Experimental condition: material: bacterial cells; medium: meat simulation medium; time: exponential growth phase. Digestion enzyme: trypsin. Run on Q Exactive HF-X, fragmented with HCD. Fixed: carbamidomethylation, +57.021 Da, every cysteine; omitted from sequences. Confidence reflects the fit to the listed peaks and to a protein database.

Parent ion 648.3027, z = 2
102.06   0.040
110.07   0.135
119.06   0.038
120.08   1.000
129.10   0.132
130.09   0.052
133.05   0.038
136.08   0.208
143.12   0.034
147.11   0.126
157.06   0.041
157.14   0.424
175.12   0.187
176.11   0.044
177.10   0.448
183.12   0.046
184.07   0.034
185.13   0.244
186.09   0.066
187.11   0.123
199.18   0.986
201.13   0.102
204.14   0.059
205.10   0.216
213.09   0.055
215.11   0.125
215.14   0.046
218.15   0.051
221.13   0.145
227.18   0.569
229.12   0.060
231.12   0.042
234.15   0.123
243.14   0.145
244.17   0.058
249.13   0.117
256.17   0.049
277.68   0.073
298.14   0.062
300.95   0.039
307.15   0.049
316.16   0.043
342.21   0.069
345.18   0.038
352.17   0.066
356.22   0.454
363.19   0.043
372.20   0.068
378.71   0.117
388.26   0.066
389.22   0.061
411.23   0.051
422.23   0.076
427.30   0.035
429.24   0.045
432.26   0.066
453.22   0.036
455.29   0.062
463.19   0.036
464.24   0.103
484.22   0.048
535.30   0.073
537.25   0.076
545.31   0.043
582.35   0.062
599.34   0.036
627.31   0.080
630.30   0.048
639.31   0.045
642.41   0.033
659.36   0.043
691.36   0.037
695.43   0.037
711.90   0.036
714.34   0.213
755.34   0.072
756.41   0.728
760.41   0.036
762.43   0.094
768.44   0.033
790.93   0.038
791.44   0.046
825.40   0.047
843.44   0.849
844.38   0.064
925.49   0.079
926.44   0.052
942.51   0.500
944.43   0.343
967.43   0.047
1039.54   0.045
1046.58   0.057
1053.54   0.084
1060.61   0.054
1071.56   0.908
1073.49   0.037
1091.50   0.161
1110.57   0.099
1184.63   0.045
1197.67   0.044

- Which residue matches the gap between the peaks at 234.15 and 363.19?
  The gap amounts to 129.04; the matching residue is glutamate (E) at residue mass 129.04.

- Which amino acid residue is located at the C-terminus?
  K, lysine.

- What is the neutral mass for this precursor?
  In daltons, 1294.591, from (m/z − 1.00728) × 2.

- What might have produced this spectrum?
  GFFTESYTESK
ID confidence: confident

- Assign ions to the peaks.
  Imm-E at 102.06 | Imm-F at 120.08 | y(1)-H2O at 129.10 | y(1)-NH3 at 130.09 | Imm-Y at 136.08 | y(1) at 147.11 | a(2) at 177.10 | b(2) at 205.10 | y(2) at 234.15 | y(3)-H2O at 345.18 | b(3) at 352.17 | y(3) at 363.19 | b(4) at 453.22 | y(4) at 464.24 | y(9)-H2O²⁺ at 537.25 | y(5) at 627.31 | y(6) at 714.34 | y(8) at 944.43 | y(9)-H2O at 1073.49 | y(9) at 1091.50
Likely interfering peptide: AIANYNIM[Oxidation]GLAK [z=2] - b(2) at 185.13 | y(2) at 218.15 | b(3) at 256.17 | y(4) at 388.26 | y(5) at 535.30 | b(7) at 760.41 | y(7) at 762.43 | y(8) at 925.49 | y(9) at 1039.54 | y(10) at 1110.57